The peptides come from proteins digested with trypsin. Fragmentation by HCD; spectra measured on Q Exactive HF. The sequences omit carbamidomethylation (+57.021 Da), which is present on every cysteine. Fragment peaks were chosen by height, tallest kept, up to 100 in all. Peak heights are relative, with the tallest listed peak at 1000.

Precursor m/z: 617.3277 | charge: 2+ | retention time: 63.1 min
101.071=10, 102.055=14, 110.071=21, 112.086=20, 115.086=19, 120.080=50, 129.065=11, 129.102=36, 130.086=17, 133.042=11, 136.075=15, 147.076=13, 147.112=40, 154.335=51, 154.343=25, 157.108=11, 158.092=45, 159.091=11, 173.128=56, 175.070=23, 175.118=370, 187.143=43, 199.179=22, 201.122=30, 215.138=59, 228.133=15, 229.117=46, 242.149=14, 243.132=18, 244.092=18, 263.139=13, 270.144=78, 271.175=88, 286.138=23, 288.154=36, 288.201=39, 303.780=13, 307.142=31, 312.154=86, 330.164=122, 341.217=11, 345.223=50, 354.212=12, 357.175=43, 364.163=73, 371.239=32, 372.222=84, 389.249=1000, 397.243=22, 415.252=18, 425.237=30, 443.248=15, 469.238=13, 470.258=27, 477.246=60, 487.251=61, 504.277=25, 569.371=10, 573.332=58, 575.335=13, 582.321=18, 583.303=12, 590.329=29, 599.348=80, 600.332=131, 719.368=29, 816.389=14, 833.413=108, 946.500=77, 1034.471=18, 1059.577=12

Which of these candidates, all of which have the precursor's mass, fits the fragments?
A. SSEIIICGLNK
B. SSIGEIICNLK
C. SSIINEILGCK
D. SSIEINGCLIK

(C)
b and y ion matches: 3 for A, 5 for B, 11 for C and 6 for D.

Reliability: 99%
Peak labels:
- y1 +K, 147.11
- y2 +C, 307.14
- y3 +G, 364.16
- y4 +L, 477.25
- y5 +I, 590.33
- y6 +E, 719.37
- y7 +N, 833.41
- y8 +I, 946.50
- y9 +I, 1059.58
- b2 +SS, 175.07
- b3 +I, 288.15
- y1-H2O, 129.10
- y1-NH3, 130.09
- y7-NH3, 816.39
- b3-H2O, 270.14
- a2, 147.08
- immonium E, 102.06
- immonium C(cam), 133.04